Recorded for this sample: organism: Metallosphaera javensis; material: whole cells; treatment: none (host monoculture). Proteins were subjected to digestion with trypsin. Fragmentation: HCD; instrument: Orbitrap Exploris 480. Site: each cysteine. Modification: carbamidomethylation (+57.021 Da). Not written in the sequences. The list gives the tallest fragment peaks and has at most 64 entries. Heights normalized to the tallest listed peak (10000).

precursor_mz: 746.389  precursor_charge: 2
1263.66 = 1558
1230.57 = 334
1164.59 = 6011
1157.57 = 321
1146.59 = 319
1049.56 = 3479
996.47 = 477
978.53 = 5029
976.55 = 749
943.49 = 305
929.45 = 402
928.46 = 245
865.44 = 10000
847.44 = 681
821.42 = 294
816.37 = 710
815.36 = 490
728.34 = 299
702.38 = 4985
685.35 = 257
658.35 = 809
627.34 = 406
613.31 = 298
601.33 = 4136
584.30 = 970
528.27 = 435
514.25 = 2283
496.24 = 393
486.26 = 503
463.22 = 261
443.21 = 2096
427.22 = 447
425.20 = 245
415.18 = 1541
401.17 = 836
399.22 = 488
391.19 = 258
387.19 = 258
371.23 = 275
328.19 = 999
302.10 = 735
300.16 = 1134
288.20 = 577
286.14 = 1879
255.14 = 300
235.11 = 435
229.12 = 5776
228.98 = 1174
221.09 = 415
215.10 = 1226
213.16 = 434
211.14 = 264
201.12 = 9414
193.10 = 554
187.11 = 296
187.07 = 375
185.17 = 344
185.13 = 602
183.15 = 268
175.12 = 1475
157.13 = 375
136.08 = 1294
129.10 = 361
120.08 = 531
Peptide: DIVN[+0.9840]ALYTPLSER 99%
Modifications: deamidation on N4 | Formula: C66H106N16O23 | Share of listed intensity explained: 83% | Backbone bonds with an ion: 9 of 12 | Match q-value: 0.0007 | Observed mass: 1490.763 Da
Peak labels:
imm(Y)	136.08
int AL-CO	157.13
y1	175.12
int PL-CO	183.15
int AL	185.13
int IV-CO	185.17
int N[+0.9840]A	187.07
int VN[+0.9840]-CO	187.11
a2	201.12
int PL	211.14
int IV	213.16
int VN[+0.9840]	215.10
b2	229.12
int VN[+0.9840]A	286.14
int N[+0.9840]AL	300.16
b3	328.19
y3	391.19
int IVN[+0.9840]A	399.22
b4-H2O	425.20
int PLSE	427.22
b4	443.21
int N[+0.9840]ALY	463.22
a5	486.26
b5-H2O	496.24
b5	514.25
y5-NH3	584.30
y5	601.33
b6	627.34
y6-NH3	685.35
y6	702.38
y7-H2O	847.44
y7	865.44
y8	978.53
y9	1049.56
y10-H2O	1146.59
y10	1164.59
y11	1263.66